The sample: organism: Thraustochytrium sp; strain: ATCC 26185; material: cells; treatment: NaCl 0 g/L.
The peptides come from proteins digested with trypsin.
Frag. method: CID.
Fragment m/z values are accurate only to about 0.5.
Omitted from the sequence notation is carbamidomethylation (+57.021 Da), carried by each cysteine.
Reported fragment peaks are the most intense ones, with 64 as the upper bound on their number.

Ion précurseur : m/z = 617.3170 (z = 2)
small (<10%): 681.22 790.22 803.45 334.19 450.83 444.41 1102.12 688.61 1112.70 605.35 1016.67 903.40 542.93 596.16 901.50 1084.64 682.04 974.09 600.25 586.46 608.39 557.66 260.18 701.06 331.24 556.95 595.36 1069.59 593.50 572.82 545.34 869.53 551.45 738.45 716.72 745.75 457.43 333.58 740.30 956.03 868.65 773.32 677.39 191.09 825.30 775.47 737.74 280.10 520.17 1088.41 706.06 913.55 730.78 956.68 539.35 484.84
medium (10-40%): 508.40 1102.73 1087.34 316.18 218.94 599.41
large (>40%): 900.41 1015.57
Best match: MSDPDMILAIK, 0.99
Molecular formula: C53H92N12O17S2 | Matched intensity: 71% | Bond coverage: 9 of 10 | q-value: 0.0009
Fragment ions: b2 at 218.94, y2 at 260.18, b3-18 at 316.18, y3 at 331.24, b3 at 334.19, y4 at 444.41, y8^2 at 450.83, y9^2 at 508.40, prec-18^2 at 608.39, y6 at 688.61, b7 at 790.22, y7 at 803.45, y8 at 900.41, y8 isotope at 901.50, b8 at 903.40, y9 at 1015.57, y9 isotope at 1016.67, b10-18 at 1069.59, y10-18 at 1084.64, b10 at 1087.34, b10 isotope at 1088.41, y10 at 1102.73